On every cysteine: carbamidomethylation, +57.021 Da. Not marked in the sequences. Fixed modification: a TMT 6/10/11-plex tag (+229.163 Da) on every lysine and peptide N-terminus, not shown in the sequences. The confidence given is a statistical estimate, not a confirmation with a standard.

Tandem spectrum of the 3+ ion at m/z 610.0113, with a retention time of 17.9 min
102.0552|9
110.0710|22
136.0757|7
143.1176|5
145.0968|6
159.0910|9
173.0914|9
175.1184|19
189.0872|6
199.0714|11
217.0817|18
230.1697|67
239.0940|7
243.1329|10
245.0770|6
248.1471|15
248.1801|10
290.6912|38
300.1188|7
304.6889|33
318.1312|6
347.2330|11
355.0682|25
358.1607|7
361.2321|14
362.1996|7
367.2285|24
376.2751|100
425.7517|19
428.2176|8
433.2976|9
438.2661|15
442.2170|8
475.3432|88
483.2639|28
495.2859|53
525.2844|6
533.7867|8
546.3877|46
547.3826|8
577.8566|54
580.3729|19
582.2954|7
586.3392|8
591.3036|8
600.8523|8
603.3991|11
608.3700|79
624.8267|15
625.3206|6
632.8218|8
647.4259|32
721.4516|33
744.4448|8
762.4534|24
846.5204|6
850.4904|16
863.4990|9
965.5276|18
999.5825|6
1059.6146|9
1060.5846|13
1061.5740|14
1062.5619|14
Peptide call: HAGLLEDTDTAVK, probability 0.99
Mods: only the fixed ones
Molecular formula: C74[13C]8H136N18[15N]2O26
Explained intensity: 72%
From protein: Putative ATP-dependent RNA helicase DHX57 (DHX57, A0A8V0Z1F9)
Annotated peaks: 376.2751 (y1), 475.3432 (y2), 608.3700 (b4), 230.1697 (whole tag), 495.2859 (b3), 546.3877 (y3), 304.6889 (b4++), 721.4516 (b5), 647.4259 (y4), 483.2639 (b7++), 762.4534 (y5), 367.2285 (b1), 110.0710 (immonium H), 580.3729 (a4), 425.7517 (b6++), 965.5276 (b7), 217.0817 (int(DT)), 850.4904 (b6), 438.2661 (b2), 248.1471 (b3++), 361.2321 (b5++), 199.0714 (int(DT-H2O)), 243.1329 (int(LE)), 102.0552 (immonium E), 173.0914 (int(TA)), 863.4990 (y6), 632.8218 (b10-H2O++), 533.7867 (b8++), 744.4448 (y5-H2O), 591.3036 (b9++), 358.1607 (int(LED)), 582.2954 (b9-H2O++), 300.1188 (int(TDT-H2O)), 245.0770 (int(ED)), 189.0872 (int(DT-CO)), 145.0968 (int(TA-CO)), 318.1312 (int(TDT))

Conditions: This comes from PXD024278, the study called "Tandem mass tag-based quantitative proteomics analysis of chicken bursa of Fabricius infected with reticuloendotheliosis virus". The sample was prepared from Gallus gallus. Recorded for this sample: strain: specific-pathogen-free chicken; material: bursa of Fabricius; fraction: 5. The proteins had been digested by trypsin. Which instrument and fragmentation? Q Exactive Plus and HCD.